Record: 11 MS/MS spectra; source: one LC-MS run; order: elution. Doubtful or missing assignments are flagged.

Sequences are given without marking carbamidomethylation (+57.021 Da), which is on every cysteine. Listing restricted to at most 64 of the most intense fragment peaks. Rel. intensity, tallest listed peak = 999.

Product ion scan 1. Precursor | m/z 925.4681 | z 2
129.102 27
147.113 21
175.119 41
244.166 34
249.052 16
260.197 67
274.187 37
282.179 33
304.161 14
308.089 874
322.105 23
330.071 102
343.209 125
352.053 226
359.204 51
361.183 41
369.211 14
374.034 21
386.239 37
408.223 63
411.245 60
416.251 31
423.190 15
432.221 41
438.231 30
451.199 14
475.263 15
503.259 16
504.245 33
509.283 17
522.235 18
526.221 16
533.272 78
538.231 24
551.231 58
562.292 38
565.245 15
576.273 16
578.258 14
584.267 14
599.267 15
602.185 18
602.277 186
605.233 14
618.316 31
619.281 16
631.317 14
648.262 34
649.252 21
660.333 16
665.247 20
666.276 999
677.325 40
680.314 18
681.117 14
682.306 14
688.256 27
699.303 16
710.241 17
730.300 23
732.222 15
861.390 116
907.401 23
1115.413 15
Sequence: FQEKVESLEKEAAGER (confidence 0.90)
Calculated mass: 1848.9218 Da
Neutral mass: 1848.922 Da
Ion assignments: 175.12 is y1, 304.16 is y2, 361.18 is y3, 432.22 is y4, 503.26 is y5, 533.27 is b4

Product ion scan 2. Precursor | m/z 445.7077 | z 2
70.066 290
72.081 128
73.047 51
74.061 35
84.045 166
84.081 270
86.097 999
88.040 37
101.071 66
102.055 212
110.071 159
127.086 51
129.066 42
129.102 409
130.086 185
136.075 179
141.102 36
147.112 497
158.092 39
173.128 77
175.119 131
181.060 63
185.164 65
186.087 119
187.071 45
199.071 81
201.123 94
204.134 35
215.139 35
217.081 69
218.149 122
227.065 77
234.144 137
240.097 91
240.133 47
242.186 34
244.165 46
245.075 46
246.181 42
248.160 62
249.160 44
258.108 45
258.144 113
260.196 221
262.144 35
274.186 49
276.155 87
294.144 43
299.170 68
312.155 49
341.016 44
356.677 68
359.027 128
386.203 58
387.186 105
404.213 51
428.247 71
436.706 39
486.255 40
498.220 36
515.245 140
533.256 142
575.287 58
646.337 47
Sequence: EDIEQEK (confidence 0.99)
Calculated mass: 889.4029 Da
Neutral mass: 889.401 Da
Ion assignments: 84.05 is E-H2O immonium, 84.08 is K-NH3 immonium, 86.10 is L/I immonium, 88.04 is D immonium, 101.07 is Q immonium, 102.06 is a1, 129.10 is y1-H2O, 130.09 is y1-NH3, 147.11 is y1, 217.08 is a2, 227.07 is b2-H2O, 240.10 is int EQ-H2O, 245.08 is b2, 258.11 is int EQ, 258.14 is y2-H2O, 276.16 is y2, 386.20 is y3-H2O, 387.19 is y3-NH3, 404.21 is y3, 436.71 is p-H2O²⁺, 515.25 is y4-H2O, 533.26 is y4, 646.34 is y5

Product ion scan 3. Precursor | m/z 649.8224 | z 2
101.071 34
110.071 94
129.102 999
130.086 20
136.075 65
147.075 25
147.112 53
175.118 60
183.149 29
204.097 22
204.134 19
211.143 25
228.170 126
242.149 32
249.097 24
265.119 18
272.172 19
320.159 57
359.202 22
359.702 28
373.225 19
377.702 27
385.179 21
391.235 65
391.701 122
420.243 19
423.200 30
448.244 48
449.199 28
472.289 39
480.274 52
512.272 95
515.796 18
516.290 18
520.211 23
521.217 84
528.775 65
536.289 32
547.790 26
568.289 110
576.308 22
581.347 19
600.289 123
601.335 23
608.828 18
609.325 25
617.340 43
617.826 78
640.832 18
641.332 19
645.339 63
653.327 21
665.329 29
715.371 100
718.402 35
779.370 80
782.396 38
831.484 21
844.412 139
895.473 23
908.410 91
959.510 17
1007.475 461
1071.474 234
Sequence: VKYENELTM(+15.99)R (confidence 0.99)
Calculated mass: 1297.6336 Da
Neutral mass: 1297.630 Da
Ion assignments: 136.08 is Y immonium, 175.12 is y1, 211.14 is b2-NH3, 228.17 is b2, 359.20 is y3-CH4SO, 373.23 is b3-H2O, 391.24 is b3, 423.20 is y3, 472.29 is y4-CH4SO, 536.29 is y4, 568.29 is y9-CH4SO²⁺, 600.29 is y9²⁺, 617.83 is p-CH4SO²⁺, 665.33 is y5, 715.37 is y6-CH4SO, 779.37 is y6, 844.41 is y7-CH4SO, 908.41 is y7, 1007.48 is y8-CH4SO, 1071.47 is y8

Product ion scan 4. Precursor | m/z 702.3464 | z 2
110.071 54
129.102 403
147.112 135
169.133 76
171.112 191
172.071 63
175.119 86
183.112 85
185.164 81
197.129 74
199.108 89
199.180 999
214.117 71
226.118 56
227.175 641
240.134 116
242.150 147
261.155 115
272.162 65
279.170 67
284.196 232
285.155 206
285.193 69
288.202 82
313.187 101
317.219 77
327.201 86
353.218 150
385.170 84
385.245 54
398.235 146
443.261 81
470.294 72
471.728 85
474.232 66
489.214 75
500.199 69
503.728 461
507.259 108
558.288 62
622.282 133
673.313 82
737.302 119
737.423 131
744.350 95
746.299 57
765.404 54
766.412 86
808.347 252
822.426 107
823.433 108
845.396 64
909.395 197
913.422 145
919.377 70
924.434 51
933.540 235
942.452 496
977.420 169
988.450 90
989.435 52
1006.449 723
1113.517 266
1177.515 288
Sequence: ILGNPTADDM(+15.99)VNK (confidence 0.99)
Calculated mass: 1402.6762 Da
Neutral mass: 1402.678 Da
Ion assignments: 129.10 is y1-H2O, 147.11 is y1, 171.11 is int LG, 172.07 is int GN, 199.11 is int PT, 199.18 is a2, 214.12 is int VN, 227.18 is b2, 261.16 is y2, 284.20 is b3, 285.16 is int LGN, 385.17 is int PTAD, 398.24 is b4, 443.26 is y4-CH4SO, 471.73 is y9-CH4SO²⁺, 500.20 is int PTADD, 503.73 is y9²⁺, 507.26 is y4, 558.29 is y5-CH4SO, 622.28 is y5, 673.31 is y6-CH4SO, 744.35 is y7-CH4SO, 808.35 is y7, 845.40 is y8-CH4SO, 909.40 is y8, 942.45 is y9-CH4SO, 1006.45 is y9, 1113.52 is y11-CH4SO, 1177.52 is y11

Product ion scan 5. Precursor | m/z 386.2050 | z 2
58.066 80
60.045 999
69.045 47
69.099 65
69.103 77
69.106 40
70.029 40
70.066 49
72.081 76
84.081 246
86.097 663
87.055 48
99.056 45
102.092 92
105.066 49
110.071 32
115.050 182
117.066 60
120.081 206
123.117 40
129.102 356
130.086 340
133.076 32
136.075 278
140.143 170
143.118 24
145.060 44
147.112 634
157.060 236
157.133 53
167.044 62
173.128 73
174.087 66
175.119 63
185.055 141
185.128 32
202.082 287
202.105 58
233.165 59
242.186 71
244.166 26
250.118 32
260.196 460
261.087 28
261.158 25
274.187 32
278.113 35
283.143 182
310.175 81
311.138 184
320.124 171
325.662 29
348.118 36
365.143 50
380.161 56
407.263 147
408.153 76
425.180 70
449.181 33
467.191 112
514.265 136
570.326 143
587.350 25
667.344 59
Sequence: GSLGFYK (confidence 0.60)
Neutral mass: 770.395 Da
Ion assignments: 60.05 is S immonium, 84.08 is K-NH3 immonium, 86.10 is L/I immonium, 117.07 is a2, 120.08 is F immonium, 129.10 is y1-H2O, 130.09 is y1-NH3, 136.08 is Y immonium, 145.06 is b2, 147.11 is y1, 310.18 is y2, 514.27 is y4

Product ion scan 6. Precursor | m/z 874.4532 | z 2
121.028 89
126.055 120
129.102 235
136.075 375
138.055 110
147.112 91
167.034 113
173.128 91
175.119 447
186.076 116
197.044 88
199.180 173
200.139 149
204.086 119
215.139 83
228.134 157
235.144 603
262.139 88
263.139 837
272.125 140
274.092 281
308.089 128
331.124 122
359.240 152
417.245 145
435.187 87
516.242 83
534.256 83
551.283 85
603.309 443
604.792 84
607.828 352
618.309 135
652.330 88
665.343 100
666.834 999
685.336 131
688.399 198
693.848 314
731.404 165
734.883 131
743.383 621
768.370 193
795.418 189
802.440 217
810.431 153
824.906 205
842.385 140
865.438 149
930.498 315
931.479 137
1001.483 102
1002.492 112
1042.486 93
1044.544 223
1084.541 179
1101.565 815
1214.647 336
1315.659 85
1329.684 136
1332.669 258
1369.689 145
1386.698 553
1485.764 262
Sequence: VYVGDLGNGAAKGELER (confidence 0.99)
Calculated mass: 1746.8901 Da
Neutral mass: 1746.892 Da
Ion assignments: 136.08 is Y immonium, 175.12 is y1, 200.14 is int AK, 235.14 is a2, 263.14 is b2, 272.13 is int VGD, 417.25 is y3, 435.19 is int YVGD, 516.24 is b5-H2O, 534.26 is b5, 551.28 is y11²⁺, 603.31 is y5, 607.83 is y12²⁺, 665.34 is y13²⁺, 685.34 is y14-NH3²⁺, 693.85 is y14²⁺, 731.40 is y6, 743.38 is y15²⁺, 802.44 is y7, 865.44 is p-H2O²⁺, 930.50 is y9, 1044.54 is y10, 1084.54 is y11-NH3, 1101.57 is y11, 1214.65 is y12, 1329.68 is y13, 1386.70 is y14, 1485.76 is y15

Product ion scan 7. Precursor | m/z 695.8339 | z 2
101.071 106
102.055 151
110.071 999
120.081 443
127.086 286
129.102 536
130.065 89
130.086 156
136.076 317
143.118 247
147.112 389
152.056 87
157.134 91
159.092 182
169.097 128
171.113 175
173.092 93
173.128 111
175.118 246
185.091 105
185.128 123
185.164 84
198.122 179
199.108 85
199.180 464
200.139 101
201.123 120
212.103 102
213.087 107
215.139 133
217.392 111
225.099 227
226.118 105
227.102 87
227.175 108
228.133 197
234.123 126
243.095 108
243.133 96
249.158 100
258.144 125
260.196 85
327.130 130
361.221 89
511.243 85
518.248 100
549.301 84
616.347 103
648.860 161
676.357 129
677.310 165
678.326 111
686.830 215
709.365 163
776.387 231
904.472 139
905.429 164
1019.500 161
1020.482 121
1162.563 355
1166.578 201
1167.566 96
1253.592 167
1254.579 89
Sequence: HSFDLDTEALSR (confidence 0.99)
Calculated mass: 1389.6525 Da
Neutral mass: 1389.653 Da
Ion assignments: 102.06 is E immonium, 110.07 is H immonium, 120.08 is F immonium, 175.12 is y1, 225.10 is b2, 676.36 is y6, 686.83 is p-H2O²⁺, 904.47 is y8, 1019.50 is y9, 1166.58 is y10, 1253.59 is y11

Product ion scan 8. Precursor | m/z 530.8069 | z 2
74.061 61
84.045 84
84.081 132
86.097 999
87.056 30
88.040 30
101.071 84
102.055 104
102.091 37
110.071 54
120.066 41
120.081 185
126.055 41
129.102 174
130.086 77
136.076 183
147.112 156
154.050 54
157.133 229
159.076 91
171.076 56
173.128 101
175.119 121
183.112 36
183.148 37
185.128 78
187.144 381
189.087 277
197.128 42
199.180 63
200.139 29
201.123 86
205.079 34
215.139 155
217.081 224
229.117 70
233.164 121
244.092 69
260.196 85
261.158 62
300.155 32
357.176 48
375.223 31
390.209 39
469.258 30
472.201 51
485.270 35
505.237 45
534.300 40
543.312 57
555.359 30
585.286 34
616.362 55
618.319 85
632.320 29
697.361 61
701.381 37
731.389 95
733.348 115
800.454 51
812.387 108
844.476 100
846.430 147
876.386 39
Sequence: LFVGTPIEGK (confidence 0.90)
Calculated mass: 1059.5964 Da
Neutral mass: 1059.599 Da
Ion assignments: 74.06 is T immonium, 84.05 is E-H2O immonium, 84.08 is K-NH3 immonium, 86.10 is L/I immonium, 102.06 is E immonium, 120.08 is F immonium, 129.10 is y1-H2O, 130.09 is y1-NH3, 147.11 is y1, 233.16 is a2, 261.16 is b2, 300.16 is int IEG, 543.31 is y5, 701.38 is y7, 800.45 is y8
Probable second peptide in the scan: SELDLQDIK, 2+, precursor 530.78. Ions: 217.08 is b2, 260.20 is y2, 375.22 is y3, 616.36 is y5, 731.39 is y6, 844.48 is y7

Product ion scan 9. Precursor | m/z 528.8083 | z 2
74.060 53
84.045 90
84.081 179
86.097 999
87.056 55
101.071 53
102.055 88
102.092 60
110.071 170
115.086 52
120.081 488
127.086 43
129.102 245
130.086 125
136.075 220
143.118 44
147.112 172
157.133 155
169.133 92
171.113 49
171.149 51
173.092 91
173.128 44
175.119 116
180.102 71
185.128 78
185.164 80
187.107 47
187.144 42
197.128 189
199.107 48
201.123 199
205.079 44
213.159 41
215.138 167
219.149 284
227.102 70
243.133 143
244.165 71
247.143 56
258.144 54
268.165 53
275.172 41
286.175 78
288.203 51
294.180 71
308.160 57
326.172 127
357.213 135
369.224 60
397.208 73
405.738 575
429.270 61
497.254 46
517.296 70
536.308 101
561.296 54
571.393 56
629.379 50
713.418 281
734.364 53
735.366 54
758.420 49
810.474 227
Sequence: FVPPVLEQK (confidence 0.98)
Calculated mass: 1055.6015 Da
Neutral mass: 1055.602 Da
Ion assignments: 84.05 is E-H2O immonium, 84.08 is K-NH3 immonium, 86.10 is L/I immonium, 101.07 is Q immonium, 102.06 is E immonium, 120.08 is F immonium, 129.10 is y1-H2O, 130.09 is y1-NH3, 147.11 is y1, 169.13 is int VP-CO, 185.16 is int VL-CO, 197.13 is int VP, 213.16 is int VL, 215.14 is int LE-CO, 219.15 is a2, 243.13 is int LE, 247.14 is b2, 258.14 is y2-NH3, 275.17 is y2, 294.18 is int VPP, 357.21 is y6²⁺, 405.74 is y7²⁺, 517.30 is y4, 536.31 is int PPVLE, 713.42 is y6, 810.47 is y7

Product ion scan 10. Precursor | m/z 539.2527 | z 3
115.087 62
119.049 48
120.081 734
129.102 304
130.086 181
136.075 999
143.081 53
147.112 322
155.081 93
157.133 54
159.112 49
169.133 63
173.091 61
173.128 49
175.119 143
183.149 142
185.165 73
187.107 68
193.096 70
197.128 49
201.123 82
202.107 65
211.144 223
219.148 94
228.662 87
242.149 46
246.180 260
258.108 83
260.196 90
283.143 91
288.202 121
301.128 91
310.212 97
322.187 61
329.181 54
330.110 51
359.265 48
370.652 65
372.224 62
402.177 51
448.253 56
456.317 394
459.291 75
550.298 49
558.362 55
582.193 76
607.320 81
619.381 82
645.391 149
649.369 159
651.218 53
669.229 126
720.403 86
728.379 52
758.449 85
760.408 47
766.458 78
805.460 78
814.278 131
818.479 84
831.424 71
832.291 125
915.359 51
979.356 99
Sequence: EAM(+15.99)DHSYFYPIVK (confidence 0.99)
Calculated mass: 1614.7388 Da
Neutral mass: 1614.736 Da
Ion assignments: 120.08 is F immonium, 129.10 is y1-H2O, 130.09 is y1-NH3, 136.08 is Y immonium, 147.11 is y1, 173.09 is a2, 183.15 is int PI-CO, 211.14 is int PI, 228.66 is y4²⁺, 246.18 is y2, 310.21 is int PIV, 330.11 is b3-H2O, 359.27 is y3, 456.32 is y4, 582.19 is b5-H2O, 619.38 is y5, 669.23 is b6-H2O, 832.29 is b7-H2O, 979.36 is b8-H2O

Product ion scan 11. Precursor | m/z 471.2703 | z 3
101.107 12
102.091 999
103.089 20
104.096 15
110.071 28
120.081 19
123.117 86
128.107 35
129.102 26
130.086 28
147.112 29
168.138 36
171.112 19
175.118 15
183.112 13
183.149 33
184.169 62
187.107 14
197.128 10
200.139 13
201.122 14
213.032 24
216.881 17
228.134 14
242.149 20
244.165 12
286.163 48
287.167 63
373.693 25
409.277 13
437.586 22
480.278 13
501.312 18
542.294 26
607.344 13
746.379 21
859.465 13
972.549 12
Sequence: TPIQLLHEYGIK (confidence 0.90)
Calculated mass: 1410.7871 Da
Neutral mass: 1410.789 Da
Ion assignments: 101.11 is K immonium, 110.07 is H immonium, 129.10 is y1-H2O, 130.09 is y1-NH3, 147.11 is y1, 171.11 is a2, 373.69 is y6²⁺, 437.59 is y11³⁺, 480.28 is y4, 542.29 is y9-NH3²⁺, 607.34 is y10²⁺, 746.38 is y6, 859.47 is y7, 972.55 is y8

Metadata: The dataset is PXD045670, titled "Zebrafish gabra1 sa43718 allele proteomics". Organism: Danio rerio. Proteomics of whole brain homogenates from zebrafish larvae carrying the gabra1 sa43718 nonsense allele compared with wildtype siblings. Pools of nine brains per genotype with two biological replicates were analysed to find proteins with abnormal expression after loss of gabra1 function. Sample details: material: whole brain homogenate. Proteolysis: trypsin. Which instrument? Q Exactive.